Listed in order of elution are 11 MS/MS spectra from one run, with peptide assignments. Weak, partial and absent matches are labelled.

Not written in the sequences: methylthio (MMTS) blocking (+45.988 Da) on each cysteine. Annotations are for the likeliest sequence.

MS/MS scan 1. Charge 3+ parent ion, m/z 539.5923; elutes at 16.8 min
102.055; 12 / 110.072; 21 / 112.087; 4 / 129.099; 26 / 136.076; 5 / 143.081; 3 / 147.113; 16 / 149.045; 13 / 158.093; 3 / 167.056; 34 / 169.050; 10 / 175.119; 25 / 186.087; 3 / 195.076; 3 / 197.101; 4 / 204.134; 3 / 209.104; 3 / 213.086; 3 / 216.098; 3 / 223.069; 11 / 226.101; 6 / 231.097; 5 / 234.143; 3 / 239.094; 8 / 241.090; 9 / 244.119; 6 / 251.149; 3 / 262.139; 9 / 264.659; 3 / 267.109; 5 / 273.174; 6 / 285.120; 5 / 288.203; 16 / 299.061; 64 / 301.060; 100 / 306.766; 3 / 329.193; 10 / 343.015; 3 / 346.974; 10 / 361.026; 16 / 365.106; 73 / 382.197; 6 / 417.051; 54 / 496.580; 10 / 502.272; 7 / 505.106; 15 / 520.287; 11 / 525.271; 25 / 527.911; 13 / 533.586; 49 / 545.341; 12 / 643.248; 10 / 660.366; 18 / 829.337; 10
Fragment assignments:
175.119	y1 +R
288.203	y2 +I
545.341	y4 +KE
273.174	y4^2+
660.366	y5 +D
496.580	y12^3+
829.337	b7
158.093	y1-NH3
264.659	y4-NH3^2+
285.120	b5-H2O^2+
102.055	a1
231.097	a2
533.586	p-H2O^3+
112.087	immonium R-NH3
Peptide call: EEDRGQNQDKEIR
Reliability: 85%
Other possibilities: other (15%)
PTMs: none; Error: +0.0 ppm; Observed mass: 1615.755 Da

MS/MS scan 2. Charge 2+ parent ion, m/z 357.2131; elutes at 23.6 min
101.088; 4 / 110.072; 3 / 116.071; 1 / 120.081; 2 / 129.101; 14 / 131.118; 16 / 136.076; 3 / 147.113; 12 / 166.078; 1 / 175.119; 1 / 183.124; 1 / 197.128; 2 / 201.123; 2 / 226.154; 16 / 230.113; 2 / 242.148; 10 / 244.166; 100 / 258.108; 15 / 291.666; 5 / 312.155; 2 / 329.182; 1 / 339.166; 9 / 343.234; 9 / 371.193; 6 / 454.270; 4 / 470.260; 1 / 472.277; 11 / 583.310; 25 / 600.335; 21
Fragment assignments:
147.113	y1 +K
244.166	y2 +P
600.335	y6
201.123	b2 +LS
470.260	b5 +APT
129.101	y1-H2O
226.154	y2-H2O
583.310	y6-NH3
291.666	y6-H2O^2+
Peptide call: LSAPTPK
Reliability: 35%
Other possibilities: IEGLGPK (5%); other (60%)
Observed mass: 712.412 Da

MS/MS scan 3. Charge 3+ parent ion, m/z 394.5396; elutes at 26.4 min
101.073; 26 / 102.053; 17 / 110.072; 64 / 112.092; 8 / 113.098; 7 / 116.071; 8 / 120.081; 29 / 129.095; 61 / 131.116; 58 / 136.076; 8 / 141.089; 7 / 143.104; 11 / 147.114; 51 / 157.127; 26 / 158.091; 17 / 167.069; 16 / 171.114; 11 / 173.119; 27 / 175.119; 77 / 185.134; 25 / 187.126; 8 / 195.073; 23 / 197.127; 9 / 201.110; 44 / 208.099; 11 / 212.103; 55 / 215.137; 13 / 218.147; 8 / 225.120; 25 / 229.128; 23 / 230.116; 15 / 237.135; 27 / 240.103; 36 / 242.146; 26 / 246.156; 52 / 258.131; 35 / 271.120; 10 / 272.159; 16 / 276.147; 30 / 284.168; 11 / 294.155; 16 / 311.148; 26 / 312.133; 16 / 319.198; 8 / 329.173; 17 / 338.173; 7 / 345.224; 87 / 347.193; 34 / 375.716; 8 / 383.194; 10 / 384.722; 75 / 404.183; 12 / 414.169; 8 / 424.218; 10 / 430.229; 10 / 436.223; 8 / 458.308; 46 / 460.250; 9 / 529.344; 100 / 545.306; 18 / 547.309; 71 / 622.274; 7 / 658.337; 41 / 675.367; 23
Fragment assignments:
147.114	y1 +K
218.147	y2 +A
319.198	y3 +T
622.274	b5
430.229	y4-NH3
272.159	y5-NH3^2+
404.183	b3-H2O
102.053	immonium E
110.072	immonium H
120.081	immonium F
Peptide call: HHFEALQTAK
Reliability: 25%
Other possibilities: other (75%)
Observed mass: 1180.597 Da

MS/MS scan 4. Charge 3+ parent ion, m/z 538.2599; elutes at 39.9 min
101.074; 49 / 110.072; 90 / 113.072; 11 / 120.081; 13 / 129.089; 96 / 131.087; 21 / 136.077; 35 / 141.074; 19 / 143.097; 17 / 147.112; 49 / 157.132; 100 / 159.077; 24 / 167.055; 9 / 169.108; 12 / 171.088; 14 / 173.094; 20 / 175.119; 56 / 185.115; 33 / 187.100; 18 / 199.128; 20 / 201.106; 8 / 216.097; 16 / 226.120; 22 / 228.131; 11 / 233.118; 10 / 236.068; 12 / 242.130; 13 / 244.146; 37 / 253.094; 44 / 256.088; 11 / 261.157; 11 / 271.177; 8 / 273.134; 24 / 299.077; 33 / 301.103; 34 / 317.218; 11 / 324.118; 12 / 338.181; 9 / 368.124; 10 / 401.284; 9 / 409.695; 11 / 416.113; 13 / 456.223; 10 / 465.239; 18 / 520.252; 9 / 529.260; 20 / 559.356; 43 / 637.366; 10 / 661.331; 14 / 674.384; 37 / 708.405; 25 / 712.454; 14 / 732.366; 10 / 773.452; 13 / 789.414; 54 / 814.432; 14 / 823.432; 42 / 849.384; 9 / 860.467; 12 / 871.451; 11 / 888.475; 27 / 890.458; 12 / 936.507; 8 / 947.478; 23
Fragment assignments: none
Peptide call: no confident match
Observed mass: 1611.758 Da
Several fragments fit a peptide of similar m/z: GAGTDDGTLIR/2 at m/z 538.27, with y1 175.119, y5 559.356, y6 674.384, y7 789.414, y8 890.458, y9 947.478

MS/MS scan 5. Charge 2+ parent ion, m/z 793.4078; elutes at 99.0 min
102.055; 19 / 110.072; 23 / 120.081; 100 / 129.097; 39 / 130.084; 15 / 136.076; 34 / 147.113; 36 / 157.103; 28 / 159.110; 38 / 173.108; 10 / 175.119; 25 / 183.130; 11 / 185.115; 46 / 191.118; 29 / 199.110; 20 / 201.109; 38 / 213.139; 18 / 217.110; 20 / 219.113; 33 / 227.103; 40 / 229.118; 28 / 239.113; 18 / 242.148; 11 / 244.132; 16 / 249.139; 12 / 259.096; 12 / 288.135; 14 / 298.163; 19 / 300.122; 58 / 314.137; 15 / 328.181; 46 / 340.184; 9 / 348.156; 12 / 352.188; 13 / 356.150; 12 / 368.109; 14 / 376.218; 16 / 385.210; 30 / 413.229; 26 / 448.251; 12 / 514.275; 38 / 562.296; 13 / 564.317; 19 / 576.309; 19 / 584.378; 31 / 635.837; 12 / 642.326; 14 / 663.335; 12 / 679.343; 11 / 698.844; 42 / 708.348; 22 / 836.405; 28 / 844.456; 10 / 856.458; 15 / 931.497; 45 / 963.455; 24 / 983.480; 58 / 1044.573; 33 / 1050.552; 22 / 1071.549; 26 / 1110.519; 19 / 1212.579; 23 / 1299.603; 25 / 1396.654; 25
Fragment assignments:
147.113	y1 +K
584.378	y5
844.456	y7 +ME
931.497	y8 +S
1044.573	y9 +L
635.837	y11^2+ +PE
679.343	y12^2+ +S
229.118	b2 +ID
130.084	y1-NH3
514.275	y9-NH3^2+
102.055	immonium E
Peptide call: IDSPELSMEPQLVK
Reliability: 85%
Other possibilities: other (15%)
PTMs: none; Error: -3.7 ppm; Observed mass: 1584.801 Da

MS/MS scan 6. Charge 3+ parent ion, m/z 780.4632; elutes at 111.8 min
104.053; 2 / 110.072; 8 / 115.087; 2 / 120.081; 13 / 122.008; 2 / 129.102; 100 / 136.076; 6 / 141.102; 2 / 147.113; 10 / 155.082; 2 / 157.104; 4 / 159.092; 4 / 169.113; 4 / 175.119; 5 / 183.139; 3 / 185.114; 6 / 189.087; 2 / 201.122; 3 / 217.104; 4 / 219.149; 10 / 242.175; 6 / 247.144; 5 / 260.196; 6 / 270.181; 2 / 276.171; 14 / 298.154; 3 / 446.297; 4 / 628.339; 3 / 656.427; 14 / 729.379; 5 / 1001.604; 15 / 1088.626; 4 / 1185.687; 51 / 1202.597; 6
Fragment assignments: none
Peptide call: unidentified
Observed mass: 2338.368 Da

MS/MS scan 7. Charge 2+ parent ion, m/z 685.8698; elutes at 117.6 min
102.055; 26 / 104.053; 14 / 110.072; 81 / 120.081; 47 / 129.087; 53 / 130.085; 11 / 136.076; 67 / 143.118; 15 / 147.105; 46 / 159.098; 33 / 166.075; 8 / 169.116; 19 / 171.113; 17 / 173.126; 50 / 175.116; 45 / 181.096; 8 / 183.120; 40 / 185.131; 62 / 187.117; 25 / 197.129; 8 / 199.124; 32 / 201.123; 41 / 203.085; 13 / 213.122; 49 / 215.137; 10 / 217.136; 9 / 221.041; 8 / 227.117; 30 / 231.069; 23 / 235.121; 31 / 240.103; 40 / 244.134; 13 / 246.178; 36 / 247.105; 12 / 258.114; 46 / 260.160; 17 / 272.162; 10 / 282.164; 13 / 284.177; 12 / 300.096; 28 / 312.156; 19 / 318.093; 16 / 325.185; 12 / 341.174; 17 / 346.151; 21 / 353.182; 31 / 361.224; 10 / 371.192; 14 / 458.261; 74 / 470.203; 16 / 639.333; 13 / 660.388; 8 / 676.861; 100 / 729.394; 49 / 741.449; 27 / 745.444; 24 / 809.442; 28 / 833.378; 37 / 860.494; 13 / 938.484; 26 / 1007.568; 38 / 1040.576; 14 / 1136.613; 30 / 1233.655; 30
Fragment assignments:
175.116	y1 +R
660.388	y5
860.494	y7 +SI
1007.568	y8 +F
1136.613	y9 +E
1233.655	y10 +P
235.121	b2 +HP
346.151	b3-H2O
676.861	p-H2O^2+
102.055	immonium E
104.053	immonium M
110.072	immonium H
120.081	immonium F
Peptide call: HPEFSIQLIMR
Reliability: 80%
Other possibilities: other (20%)
Observed mass: 1369.725 Da

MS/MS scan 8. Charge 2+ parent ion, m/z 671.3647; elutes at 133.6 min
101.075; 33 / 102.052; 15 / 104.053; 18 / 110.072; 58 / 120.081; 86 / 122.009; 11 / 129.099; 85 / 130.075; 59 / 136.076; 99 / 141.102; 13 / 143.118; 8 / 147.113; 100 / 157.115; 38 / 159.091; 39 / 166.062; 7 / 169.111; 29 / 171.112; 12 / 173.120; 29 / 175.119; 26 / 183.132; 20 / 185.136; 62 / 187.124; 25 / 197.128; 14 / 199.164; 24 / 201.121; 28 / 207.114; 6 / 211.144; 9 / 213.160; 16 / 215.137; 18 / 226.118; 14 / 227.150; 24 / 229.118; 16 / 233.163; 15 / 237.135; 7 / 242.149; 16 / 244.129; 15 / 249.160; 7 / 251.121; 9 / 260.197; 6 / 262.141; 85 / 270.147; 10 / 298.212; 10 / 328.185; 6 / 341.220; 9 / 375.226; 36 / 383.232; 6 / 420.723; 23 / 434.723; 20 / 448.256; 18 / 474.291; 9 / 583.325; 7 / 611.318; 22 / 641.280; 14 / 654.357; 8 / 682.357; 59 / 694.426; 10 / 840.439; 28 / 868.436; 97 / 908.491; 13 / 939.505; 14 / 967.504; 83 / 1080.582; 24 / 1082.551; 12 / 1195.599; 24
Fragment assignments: none
Peptide call: unknown
Observed mass: 1340.715 Da

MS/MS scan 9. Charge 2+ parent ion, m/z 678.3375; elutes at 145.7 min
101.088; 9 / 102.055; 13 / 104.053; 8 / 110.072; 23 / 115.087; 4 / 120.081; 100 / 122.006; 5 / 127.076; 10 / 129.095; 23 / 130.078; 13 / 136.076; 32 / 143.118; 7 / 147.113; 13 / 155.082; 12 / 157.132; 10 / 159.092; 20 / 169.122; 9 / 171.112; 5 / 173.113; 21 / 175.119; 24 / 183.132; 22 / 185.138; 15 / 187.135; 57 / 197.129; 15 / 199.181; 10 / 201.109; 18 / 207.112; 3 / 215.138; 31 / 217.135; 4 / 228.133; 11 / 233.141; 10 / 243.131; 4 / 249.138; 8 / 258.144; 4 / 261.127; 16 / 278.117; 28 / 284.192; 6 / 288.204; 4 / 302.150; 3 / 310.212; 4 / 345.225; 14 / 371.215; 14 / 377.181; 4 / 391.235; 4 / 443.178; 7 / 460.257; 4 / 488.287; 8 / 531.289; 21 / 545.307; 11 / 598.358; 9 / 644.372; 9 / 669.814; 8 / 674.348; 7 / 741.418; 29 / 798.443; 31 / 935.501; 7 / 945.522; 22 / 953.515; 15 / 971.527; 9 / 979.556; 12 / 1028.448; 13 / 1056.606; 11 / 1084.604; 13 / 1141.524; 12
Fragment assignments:
147.113	y1 +K
443.178	y3 +FC
1028.448	y9
1141.524	y10 +L
215.138	b2 +IT
197.129	b2-H2O
310.212	b3-H2O
669.814	p-NH3^2+
102.055	immonium E
120.081	immonium F
Peptide call: ITLNTAVAEFCK
Reliability: 50%
Other possibilities: other (50%)
Observed mass: 1354.660 Da

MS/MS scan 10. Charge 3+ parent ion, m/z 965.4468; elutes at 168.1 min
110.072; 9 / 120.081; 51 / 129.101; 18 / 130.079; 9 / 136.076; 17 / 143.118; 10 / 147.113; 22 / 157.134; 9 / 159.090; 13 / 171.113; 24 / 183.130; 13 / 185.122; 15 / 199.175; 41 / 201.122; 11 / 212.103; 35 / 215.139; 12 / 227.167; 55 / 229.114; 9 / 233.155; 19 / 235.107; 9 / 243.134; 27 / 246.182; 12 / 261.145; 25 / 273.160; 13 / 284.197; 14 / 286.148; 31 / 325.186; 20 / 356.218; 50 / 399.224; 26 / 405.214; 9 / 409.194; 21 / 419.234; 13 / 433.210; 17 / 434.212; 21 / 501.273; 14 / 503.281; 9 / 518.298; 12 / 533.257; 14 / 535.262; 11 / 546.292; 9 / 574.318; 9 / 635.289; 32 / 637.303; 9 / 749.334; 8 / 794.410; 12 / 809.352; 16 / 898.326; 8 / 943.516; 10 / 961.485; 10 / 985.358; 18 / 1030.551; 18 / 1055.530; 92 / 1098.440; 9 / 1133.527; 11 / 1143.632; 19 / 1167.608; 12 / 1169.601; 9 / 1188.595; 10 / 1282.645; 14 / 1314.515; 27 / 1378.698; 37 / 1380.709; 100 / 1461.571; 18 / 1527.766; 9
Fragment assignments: none
Peptide call: no reliable match
Observed mass: 2893.319 Da
Several fragments fit a peptide of similar m/z: LLELFTDLSCNPEMMK/2 at m/z 965.45, with y1 147.113, b3 356.218, y3 409.194, y5 635.289, y6 749.334, y7 898.326, y8 985.358, y9 1098.440, y11 1314.515

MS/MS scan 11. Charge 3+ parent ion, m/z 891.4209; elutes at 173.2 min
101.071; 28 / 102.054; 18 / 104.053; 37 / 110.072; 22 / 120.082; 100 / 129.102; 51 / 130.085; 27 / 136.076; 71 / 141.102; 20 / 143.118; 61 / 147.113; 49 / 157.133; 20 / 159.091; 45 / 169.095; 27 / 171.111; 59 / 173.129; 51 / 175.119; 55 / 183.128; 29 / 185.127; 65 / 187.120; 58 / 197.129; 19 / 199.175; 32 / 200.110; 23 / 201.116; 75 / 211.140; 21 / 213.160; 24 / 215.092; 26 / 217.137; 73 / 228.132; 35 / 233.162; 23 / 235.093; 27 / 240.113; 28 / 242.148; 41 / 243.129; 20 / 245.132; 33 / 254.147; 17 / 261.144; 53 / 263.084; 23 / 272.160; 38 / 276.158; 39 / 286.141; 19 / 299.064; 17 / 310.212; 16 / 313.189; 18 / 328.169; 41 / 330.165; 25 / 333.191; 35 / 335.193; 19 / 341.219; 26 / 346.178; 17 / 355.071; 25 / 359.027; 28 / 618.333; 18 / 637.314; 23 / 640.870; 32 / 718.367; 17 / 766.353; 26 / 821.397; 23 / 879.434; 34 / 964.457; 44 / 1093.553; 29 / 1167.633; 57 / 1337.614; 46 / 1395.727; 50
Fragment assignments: none
Peptide call: no reliable match
Observed mass: 2671.241 Da

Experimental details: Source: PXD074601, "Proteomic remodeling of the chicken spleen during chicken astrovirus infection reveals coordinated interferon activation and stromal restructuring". The origin of the sample is Gallus gallus. The sample: strain: specific-pathogen-free White Leghorn; material: spleen; time: 4 days post-infection. The proteins underwent trypsin digestion. The mass spectrometer was Q Exactive.